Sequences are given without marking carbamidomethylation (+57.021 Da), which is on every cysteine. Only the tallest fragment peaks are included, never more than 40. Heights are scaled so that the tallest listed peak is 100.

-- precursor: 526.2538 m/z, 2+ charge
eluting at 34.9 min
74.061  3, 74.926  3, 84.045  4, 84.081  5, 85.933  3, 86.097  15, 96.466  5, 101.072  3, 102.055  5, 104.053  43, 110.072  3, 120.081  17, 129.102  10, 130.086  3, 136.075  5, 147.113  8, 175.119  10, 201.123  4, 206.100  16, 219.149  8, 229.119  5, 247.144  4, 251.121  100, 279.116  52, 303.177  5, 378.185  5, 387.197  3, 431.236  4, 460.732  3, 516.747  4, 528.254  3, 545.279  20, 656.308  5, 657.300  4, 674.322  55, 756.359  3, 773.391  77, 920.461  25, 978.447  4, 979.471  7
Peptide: MFVENQQR, firm
PTMs: none
Molecular formula: C44H70N14O14S
Matched intensity: 83%
Bond coverage: 7 of 7
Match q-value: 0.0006
From protein: Elongation factor Tu, mitochondrial (WBGene00104860, A0A2A6BAB9)
Location: 476-483
Measured neutral mass: 1050.493 Da
Stretches of unproven order: none
Assigned peaks: 84.045 (immonium E-H2O), 101.072 (immonium Q), 102.055 (immonium E), 104.053 (immonium M), 120.081 (immonium F), 175.119 (y1), 201.123 (int. VE-CO), 219.149 (int. FV-CO), 229.119 (int. VE), 247.144 (int. FV), 251.121 (a2), 279.116 (b2), 303.177 (y2), 378.185 (b3), 387.197 (y6++), 431.236 (y3), 460.732 (y7++), 528.254 (y4-NH3), 545.279 (y4), 656.308 (y5-H2O), 657.300 (y5-NH3), 674.322 (y5), 756.359 (y6-NH3), 773.391 (y6), 920.461 (y7)

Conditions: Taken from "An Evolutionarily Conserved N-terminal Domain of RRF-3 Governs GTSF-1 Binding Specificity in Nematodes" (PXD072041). The study covers Caenorhabditis briggsae and Pristionchus pacificus. Gravid adult lysate immunoprecipitation; short SDS-PAGE run, in-gel trypsin digestion, StageTip desalting; nano-LC C18 94 min gradient on Q Exactive Plus, top 10 data-dependent acquisition, label-free quantification with MaxQuant. Proteins were digested with trypsin. Instrument = Q Exactive Plus; fragmentation = HCD.